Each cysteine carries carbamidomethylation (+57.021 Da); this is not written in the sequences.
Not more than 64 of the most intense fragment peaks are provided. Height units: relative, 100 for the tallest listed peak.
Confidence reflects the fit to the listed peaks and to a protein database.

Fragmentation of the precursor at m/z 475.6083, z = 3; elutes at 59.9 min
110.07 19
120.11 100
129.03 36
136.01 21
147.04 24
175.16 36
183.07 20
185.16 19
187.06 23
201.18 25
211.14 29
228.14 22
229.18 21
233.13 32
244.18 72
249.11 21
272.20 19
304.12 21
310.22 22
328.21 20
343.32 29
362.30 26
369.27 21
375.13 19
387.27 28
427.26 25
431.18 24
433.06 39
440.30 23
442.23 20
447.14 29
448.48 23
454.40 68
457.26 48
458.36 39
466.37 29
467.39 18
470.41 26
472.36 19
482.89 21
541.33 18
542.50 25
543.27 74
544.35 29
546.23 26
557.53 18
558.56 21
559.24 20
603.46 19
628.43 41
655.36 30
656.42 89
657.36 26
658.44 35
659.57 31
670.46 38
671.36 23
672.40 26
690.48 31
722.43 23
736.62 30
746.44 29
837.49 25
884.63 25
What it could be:
  RDDVGIVEVVVPK - 0.99
PTMs: none; Calculated monoisotopic mass: 1423.8035 Da; Mass error: -0.3 ppm; Share of listed intensity explained: 28%; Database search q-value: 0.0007; Source protein: RNA recognition motif-containing protein (TGME49_240710, S8FAJ1); Species: Toxoplasma gondii; Measured neutral mass: 1423.803 Da; Residues the ladder does not order: R1-D2
Ions assigned:
147.04 → y1
244.18 → y2
272.20 → b2
343.32 → y3
369.27 → b7-H2O²⁺ or b3-H2O
387.27 → b3
442.23 → y4 or y8²⁺
470.41 → y9²⁺
541.33 → y5
543.27 → b5
544.35 → b5 13C
656.42 → b6
657.36 → b6 13C
670.46 → y6
884.63 → b8

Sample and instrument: Sample origin: Toxoplasma gondii. The enzyme used for digestion was trypsin. Data acquired on Orbitrap Eclipse. MS2 resolution: low (0.5 m/z tolerance).